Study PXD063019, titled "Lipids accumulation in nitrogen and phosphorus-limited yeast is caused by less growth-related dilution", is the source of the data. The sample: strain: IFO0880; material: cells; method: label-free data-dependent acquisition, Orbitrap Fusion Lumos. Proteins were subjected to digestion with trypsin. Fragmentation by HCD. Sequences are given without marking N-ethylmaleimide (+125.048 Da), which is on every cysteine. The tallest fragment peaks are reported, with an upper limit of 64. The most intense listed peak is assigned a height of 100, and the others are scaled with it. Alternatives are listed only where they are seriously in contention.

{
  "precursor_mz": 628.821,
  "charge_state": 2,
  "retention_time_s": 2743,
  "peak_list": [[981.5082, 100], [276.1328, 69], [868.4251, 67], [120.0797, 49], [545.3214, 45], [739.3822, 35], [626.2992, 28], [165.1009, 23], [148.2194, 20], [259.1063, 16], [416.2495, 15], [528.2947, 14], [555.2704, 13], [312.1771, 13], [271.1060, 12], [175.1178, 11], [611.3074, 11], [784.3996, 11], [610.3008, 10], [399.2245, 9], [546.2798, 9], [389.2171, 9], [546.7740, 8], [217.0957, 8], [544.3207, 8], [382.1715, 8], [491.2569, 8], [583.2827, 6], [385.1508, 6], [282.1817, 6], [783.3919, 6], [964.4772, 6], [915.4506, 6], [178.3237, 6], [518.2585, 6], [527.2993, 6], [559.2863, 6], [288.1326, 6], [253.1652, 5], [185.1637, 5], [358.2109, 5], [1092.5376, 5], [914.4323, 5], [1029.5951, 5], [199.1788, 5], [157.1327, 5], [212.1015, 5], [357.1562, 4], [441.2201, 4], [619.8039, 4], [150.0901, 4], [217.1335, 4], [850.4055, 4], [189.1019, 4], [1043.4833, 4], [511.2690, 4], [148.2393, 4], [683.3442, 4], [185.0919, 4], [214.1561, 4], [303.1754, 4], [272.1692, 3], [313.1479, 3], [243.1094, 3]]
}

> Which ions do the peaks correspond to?
ion	m/z
y1	175.1178
y2	312.1771
y3	441.2201
y5	626.2992
y6	739.3822
y7	868.4251
y8	981.5082
y8^2	491.2569
b2	276.1328
b3	389.2171
b4	518.2585
y8-NH3	964.4772
y9-NH3	1092.5376
y9-H2O^2	546.2798
y9-NH3^2	546.7740
b2-NH3	259.1063
immonium F	120.0797

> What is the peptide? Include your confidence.
FQIELANEHR
ID confidence: confident

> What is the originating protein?
RHTO0S10e02828g1_1 (RHTO0S_10e02828g, A0A061B4M2, Rhodotorula toruloides), residues 547 to 556; number of other genes with the same peptide: 2.

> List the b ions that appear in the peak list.
b2, b3 and b4.